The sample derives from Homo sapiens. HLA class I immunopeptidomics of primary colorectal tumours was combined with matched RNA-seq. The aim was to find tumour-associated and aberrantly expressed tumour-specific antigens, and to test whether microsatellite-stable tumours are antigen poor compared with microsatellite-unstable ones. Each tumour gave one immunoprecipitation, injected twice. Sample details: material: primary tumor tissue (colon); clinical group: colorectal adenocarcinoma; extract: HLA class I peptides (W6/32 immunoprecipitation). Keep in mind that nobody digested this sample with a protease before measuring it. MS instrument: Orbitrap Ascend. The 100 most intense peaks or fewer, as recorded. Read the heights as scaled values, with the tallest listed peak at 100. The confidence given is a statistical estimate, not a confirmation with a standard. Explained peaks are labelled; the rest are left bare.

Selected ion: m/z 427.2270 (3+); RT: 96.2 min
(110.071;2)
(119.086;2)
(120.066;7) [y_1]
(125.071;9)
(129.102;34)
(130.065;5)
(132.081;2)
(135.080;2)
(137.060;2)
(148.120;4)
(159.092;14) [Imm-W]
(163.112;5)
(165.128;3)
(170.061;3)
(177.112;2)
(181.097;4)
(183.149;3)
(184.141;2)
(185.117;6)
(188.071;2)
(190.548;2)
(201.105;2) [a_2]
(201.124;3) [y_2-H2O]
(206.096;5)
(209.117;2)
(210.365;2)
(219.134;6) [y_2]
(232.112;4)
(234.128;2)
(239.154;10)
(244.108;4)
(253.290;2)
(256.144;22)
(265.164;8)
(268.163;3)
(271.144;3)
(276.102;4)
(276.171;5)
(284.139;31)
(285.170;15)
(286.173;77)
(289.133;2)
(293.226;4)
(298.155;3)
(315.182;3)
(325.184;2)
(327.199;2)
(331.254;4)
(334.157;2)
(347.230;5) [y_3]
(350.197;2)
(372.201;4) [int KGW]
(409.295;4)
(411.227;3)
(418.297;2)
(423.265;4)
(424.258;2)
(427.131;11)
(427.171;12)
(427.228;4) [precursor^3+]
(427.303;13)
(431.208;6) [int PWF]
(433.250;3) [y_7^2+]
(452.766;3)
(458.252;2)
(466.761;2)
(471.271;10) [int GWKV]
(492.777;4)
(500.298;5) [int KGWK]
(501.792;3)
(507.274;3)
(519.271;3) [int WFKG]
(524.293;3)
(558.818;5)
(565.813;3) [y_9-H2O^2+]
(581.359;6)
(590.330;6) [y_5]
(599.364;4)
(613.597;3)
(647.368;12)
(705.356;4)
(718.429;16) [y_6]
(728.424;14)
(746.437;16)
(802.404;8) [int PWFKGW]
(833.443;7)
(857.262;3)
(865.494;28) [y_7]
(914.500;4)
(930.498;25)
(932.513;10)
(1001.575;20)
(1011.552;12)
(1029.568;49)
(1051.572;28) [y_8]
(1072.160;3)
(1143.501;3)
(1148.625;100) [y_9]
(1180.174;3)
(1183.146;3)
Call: MPWFKGWKVT - almost certain, 99%
Mods: none | Calculated mass: 1278.6583 Da | Precursor error: +0.7 ppm | Matched intensity: 31% | Precursor neutral mass: 1278.659 Da | Residues whose order the peaks leave open: G6-W7